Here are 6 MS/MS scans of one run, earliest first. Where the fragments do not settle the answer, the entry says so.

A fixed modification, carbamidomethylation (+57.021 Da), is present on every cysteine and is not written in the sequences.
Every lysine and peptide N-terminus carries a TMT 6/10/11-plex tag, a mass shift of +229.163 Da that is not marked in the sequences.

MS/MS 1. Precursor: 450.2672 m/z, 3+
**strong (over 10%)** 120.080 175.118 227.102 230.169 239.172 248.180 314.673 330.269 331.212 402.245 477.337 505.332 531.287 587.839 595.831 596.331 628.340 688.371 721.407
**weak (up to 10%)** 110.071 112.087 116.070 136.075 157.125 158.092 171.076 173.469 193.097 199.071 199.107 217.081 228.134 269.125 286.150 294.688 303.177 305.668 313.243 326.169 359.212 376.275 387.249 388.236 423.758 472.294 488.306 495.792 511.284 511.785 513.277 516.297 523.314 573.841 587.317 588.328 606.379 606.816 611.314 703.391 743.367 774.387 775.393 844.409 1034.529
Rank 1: ELTDKER
Estimated confidence: tentative, 50%
Other candidates: none in contention
Assignments: 112.087 immonium R-NH3; 158.092 y1-NH3; 175.118 y1; 230.169 whole tag; 286.150 y2-H2O; 331.212 y3++; 359.212 b1; 472.294 b2; 495.792 y6++; 523.314 b5++; 587.839 b6++; 688.371 b4

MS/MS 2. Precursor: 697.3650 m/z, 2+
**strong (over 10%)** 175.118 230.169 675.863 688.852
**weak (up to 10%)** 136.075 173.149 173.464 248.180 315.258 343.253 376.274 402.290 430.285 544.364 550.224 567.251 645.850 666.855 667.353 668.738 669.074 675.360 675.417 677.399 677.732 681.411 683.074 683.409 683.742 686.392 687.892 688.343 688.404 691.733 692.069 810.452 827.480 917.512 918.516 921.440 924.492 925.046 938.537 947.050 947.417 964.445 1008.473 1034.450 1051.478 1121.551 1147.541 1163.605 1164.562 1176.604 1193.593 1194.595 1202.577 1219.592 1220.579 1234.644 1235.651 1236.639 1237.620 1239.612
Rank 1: no peptide assigned

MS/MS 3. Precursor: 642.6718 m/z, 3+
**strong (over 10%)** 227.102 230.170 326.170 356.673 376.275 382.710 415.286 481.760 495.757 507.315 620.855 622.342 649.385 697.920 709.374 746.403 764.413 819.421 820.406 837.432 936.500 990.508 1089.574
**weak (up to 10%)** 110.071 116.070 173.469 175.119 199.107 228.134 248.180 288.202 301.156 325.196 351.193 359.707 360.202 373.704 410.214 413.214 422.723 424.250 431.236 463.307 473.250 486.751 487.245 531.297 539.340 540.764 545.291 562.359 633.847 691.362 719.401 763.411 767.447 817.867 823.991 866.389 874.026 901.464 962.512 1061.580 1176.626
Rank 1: no reliable match

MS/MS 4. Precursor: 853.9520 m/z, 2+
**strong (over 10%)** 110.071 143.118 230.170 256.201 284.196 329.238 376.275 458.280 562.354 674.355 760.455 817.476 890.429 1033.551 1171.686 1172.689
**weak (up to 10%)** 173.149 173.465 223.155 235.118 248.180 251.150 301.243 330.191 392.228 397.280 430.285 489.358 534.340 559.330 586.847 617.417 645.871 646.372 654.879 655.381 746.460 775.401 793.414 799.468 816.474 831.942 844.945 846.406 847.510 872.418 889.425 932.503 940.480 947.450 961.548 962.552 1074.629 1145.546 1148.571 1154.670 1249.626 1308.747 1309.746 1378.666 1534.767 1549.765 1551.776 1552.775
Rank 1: no peptide assigned

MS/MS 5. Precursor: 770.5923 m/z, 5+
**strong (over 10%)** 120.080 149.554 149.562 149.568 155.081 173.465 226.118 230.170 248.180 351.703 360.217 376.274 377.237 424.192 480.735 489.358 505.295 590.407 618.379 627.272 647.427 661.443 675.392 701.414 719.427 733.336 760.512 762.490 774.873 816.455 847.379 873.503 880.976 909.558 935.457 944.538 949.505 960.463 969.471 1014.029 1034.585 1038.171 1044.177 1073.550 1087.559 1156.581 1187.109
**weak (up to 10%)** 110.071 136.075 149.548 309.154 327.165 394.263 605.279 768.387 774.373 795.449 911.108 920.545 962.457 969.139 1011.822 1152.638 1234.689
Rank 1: unidentified
Several fragments fit a peptide of similar m/z: DEMQNIITVNCLGTLK, 3+, precursor 769.75. Ions: 376.274 y1; 489.358 y2; 590.407 y3; 605.279 b3; 647.427 y4; 733.336 b4; 760.512 y5; 847.379 b5; 920.545 y6; 960.463 b6; 1034.585 y7; 1073.550 b7

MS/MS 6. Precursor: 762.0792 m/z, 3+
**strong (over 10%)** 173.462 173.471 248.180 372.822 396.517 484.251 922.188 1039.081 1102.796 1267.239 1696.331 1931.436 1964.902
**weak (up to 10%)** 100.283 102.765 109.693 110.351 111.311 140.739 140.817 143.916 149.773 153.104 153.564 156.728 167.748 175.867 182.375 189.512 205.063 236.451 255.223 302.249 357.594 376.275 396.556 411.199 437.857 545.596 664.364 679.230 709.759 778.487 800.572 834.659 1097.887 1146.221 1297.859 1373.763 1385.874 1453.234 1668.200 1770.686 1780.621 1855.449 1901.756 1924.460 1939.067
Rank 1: no reliable match

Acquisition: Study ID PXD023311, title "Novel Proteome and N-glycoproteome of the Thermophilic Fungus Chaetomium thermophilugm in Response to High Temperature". Biological source: Thermochaetoides thermophila. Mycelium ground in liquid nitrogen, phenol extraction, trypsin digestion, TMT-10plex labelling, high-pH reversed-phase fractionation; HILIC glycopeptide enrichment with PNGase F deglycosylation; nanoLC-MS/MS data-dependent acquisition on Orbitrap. Recorded for this sample: strain: CGMCC 3.17990; material: mycelium; medium: CCM medium; time: 3 days growth; temperature: 30, 50 and 55 °C mixed in one TMT set; fraction: 8. Proteolysis: trypsin. Instrument: Q Exactive Plus, HCD.